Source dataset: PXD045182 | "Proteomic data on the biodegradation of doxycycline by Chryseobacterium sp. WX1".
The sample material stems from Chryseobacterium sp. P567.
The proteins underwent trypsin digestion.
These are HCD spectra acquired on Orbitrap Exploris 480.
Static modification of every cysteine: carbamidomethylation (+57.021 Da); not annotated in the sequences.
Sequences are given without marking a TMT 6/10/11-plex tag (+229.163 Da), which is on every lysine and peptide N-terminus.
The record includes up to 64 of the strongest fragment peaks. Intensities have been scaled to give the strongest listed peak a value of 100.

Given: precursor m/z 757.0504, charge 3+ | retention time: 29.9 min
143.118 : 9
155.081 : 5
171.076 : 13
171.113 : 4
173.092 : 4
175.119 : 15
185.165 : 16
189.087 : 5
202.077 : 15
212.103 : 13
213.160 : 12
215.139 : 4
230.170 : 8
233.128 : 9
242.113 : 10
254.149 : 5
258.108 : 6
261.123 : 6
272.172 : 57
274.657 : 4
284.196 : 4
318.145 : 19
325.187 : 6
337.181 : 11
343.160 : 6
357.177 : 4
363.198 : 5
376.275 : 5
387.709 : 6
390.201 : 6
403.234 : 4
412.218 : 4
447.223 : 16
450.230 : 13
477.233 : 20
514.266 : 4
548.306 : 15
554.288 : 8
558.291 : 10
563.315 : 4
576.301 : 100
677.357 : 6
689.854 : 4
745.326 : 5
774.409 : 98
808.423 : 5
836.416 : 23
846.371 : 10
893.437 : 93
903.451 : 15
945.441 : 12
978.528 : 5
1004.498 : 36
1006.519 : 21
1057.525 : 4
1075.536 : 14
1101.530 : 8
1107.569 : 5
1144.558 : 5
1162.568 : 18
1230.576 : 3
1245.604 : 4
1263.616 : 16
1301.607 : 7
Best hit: CSVPYGITSATEPNISSTR
Estimated probability: 0.99
Also possible: none
Elemental formula: C93[13C]4H158N25[15N]O34S
Precursor mass error: +1.5 ppm
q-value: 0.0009
Annotation: 143.118 [internal GI-CO], 155.081 [internal AT-H2O], 171.076 [internal TS-H2O], 171.113 [internal GI], 173.092 [internal AT], 175.119 [y1], 189.087 [internal TS], 212.103 [internal PN], 215.139 [internal IT], 230.170 [whole tag], 233.128 [internal PY-CO], 261.123 [internal PY], 318.145 [internal PYG], 325.187 [internal PNI], 363.198 [y3], 387.709 [y7++], 390.201 [b1], 412.218 [internal PNIS], 447.223 [internal SVPY], 450.230 [y4], 477.233 [b2], 548.306 [a3], 558.291 [b3-H2O], 563.315 [y5], 576.301 [b3], 677.357 [y6], 774.409 [y7], 808.423 [a5], 836.416 [b5], 893.437 [b6], 903.451 [y8], 978.528 [a7], 1004.498 [y9], 1006.519 [b7], 1057.525 [y10-H2O], 1075.536 [y10], 1107.569 [b8], 1144.558 [y11-H2O], 1162.568 [y11], 1245.604 [y12-H2O], 1263.616 [y12]